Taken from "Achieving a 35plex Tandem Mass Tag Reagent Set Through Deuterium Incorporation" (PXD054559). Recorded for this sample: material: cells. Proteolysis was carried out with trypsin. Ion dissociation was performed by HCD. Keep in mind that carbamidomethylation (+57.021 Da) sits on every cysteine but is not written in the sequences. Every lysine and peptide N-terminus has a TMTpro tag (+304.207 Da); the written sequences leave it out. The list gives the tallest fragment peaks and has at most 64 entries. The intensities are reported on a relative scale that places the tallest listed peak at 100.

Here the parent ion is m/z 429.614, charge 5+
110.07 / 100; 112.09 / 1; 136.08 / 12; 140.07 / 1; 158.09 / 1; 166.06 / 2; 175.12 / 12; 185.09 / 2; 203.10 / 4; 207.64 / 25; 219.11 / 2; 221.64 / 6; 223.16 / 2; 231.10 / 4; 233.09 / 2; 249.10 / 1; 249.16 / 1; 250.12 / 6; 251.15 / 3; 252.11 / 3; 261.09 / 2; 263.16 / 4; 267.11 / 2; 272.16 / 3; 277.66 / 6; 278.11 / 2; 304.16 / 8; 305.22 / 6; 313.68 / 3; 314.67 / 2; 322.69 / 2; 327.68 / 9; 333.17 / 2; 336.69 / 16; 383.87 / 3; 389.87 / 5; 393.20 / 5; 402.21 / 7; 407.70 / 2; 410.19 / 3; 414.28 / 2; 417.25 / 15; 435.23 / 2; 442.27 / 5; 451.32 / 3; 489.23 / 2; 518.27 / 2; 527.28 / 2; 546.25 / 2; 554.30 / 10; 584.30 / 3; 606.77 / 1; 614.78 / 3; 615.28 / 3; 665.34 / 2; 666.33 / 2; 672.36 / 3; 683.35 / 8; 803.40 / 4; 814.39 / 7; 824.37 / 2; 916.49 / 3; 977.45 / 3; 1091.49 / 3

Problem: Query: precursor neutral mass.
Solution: By the relation M = (m/z − 1.00728) × 5, M is 2143.034 Da.

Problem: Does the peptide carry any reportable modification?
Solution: No, none.

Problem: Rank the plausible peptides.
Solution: HTEMIHNYMEHLER, firm, 99%

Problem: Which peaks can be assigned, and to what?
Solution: 110.07: immonium H, 112.09: immonium R-NH3, 136.08: immonium Y, 158.09: y1-NH3, 175.12: y1, 203.10: internal-TE-CO, 221.64: b1^2+, 223.16: internal-IH-CO, 231.10: internal-TE, 233.09: internal-EM-CO, 250.12: internal-NY-CO, 251.15: internal-IH, 252.11: internal-HN, 261.09: internal-EM, 263.16: b2-H2O^2+, 272.16: b2^2+, 277.66: y4^2+, 278.11: internal-NY, 304.16: y2, 305.22: tag ion, 327.68: b3-H2O^2+, 333.17: y5-H2O^2+, 336.69: b3^2+, 389.87: b7^3+, 393.20: b4-H2O^2+, 402.21: b4^2+, 407.70: y6^2+, 410.19: y9^3+, 414.28: a1, 417.25: y3, 442.27: b1, 489.23: y7^2+, 518.27: b6-H2O^2+, 527.28: b6^2+, 546.25: y8^2+, 554.30: y4, 584.30: b7^2+, 614.78: y9^2+, 615.28: y9^2+ 13C, 665.34: y5-H2O, 672.36: b3, 683.35: y5, 803.40: b4, 814.39: y6, 916.49: b5, 977.45: y7, 1091.49: y8

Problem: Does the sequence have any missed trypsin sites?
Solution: There are none.

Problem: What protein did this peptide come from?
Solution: C-Jun-amino-terminal kinase-interacting protein 4 (SPAG9, O60271), residues 163 to 176.